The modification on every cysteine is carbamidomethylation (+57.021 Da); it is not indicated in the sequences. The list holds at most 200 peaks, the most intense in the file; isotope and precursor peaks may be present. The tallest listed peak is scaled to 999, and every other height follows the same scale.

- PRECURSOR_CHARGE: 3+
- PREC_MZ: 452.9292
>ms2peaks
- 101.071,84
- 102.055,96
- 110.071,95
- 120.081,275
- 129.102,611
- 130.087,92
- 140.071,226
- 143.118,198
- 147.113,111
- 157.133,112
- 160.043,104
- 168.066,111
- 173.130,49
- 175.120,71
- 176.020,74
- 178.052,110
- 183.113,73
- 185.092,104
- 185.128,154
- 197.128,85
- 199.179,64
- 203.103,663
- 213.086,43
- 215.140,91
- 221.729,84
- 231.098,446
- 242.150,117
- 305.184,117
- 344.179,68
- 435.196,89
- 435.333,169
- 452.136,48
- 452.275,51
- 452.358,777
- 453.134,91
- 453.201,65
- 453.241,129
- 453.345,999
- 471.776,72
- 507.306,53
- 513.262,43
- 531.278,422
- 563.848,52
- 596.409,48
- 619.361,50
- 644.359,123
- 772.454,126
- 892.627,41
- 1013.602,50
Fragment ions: imm(E) at 102.055, y(1)-H2O at 129.102, y(1)-NH3 at 130.087, y(1) at 147.113, internal LA-CO at 157.133, internal LA at 185.128, a(2) at 203.103, b(2)-H2O at 213.086, b(2) at 231.098, internal LAG at 242.150, y(3) at 305.184, b(3) at 344.179, y(9)^2 at 471.776, y(10)^2 at 507.306, y(5)-H2O at 513.262, y(5) at 531.278, y(11)^2 at 563.848, y(12)-H2O^2 at 619.361, y(6) at 644.359, y(7) at 772.454, y(10) at 1013.602
Interpretation: TELAGLKLPEGTK
Probability correct: 0.99
Runners-up: nothing close
Formula: C60H105N15O20
Error: -0.2 ppm
Cleavages seen: 8 of 12
Observed mass: 1355.766 Da

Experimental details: Digestion: trypsin. MS instrument: Orbitrap Fusion. Fragments with a clear isotope pattern were recalculated as singly charged ions.